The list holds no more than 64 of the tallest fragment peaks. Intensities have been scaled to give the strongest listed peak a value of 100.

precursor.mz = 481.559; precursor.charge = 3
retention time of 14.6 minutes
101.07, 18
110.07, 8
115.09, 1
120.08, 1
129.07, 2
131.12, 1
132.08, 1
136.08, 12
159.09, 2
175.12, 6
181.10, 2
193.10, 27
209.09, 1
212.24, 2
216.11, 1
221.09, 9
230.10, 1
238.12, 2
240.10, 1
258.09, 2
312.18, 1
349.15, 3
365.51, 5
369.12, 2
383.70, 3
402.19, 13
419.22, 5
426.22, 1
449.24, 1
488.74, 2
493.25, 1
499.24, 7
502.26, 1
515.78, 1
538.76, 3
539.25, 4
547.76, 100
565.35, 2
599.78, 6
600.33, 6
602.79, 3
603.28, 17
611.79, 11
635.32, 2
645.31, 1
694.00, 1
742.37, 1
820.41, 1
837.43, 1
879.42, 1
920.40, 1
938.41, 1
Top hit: GYQPC(+57.02)ASFGGSRR
Match confidence: 99%
Next best: none
Modifications: carbamidomethylation on C5
Chemical formula: C60H91N21O19S
Share of listed intensity explained: 77%
Bond coverage: 6 of 12
Protein: Transcriptional activator GLI3 (GLI3, P10071)
Location: 1382-1394
Stretches of unproven order: G1-Y2, S7-R12
Annotated peaks: Q immonium at 101.07 | F immonium at 120.08 | Y immonium at 136.08 | y1 at 175.12 | a2 at 193.10 | b2 at 221.09 | internal-PC(+57.02)-28 at 230.10 | internal-PC(+57.02) at 258.09 | b3 at 349.15 | y10(3+) at 365.51 | y7(2+) at 383.70 | y8(2+) at 419.22 | y9(2+) at 499.24 | y10-18(2+) at 538.76 | y10-17(2+) at 539.25 | y10(2+) at 547.76 | y11-18(2+) at 602.79 | y11-17(2+) at 603.28 | y11(2+) at 611.79 | y8-17 at 820.41 | y8 at 837.43

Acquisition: The sample was taken from Homo sapiens. Sample details: strain: U2OS; material: cells; method: Q Exactive HF; fraction: F6. Peptides were generated by digestion with trypsin. Dissociation method: HCD.